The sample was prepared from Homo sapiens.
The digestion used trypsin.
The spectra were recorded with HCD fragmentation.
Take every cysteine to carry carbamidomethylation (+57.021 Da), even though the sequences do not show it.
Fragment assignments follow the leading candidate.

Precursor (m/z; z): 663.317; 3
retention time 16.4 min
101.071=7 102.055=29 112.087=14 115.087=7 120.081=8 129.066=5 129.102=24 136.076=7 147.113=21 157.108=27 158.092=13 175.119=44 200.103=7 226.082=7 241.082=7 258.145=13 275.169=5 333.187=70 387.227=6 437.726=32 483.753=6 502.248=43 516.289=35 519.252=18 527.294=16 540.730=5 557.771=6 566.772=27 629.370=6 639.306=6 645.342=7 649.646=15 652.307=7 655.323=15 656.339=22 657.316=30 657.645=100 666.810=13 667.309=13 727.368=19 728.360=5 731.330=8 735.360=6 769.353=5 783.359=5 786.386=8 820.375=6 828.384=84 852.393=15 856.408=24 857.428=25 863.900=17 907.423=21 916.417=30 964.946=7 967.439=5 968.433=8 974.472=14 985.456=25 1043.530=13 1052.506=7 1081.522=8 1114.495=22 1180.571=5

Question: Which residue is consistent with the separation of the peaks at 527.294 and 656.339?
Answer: Taking the difference yields 129.045, in agreement with glutamate (E), residue mass 129.043.

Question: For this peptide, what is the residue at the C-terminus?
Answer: R, arginine.

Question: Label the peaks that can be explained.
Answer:
- precursor-17^3+, 657.65
- b14^2+, 828.38
- y3, 333.19
- y1, 175.12
- y9^2+, 502.25
- y8^2+, 437.73
- y16^2+, 916.42
- precursor-18^3+, 657.32
- imm. E, 102.06
- y1-18, 157.11
- y10^2+, 566.77
- b8, 985.46
- y8-17, 857.43
- b7, 856.41
- b5, 656.34
- b9, 1114.50
- b16^2+, 907.42
- b6, 727.37
- y5, 519.25
- b15^2+, 863.90
- b4, 527.29
- y15^2+, 852.39
- imm. R-17, 112.09
- y1-17, 158.09
- y12^2+ iso1, 667.31
- y12^2+, 666.81
- b8-17, 968.43
- y7-17, 786.39
- y13^2+, 731.33
- AQ internal, 200.10
- imm. Q, 101.07
- y10-18^2+, 557.77
- b5-17, 639.31
- b12^2+, 735.36
- b8-18, 967.44

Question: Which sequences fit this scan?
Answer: RQLEEAEEEAQRAN(deam)ASR
Certainty: 0.99

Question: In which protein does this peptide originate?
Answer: Myosin-9 (MYH9, P35579), residues 1877 to 1893.

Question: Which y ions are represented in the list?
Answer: y1, y3, y5, y8, y9, y10, y12, y13, y15 and y16.

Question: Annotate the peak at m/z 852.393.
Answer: That peak, m/z 852.393, is y15^2+: the last 15 residues (LEEAEEEAQRANASR), charge 2+.

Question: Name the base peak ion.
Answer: That's precursor-17^3+ at m/z 657.645, in other words the whole peptide after loss of ammonia.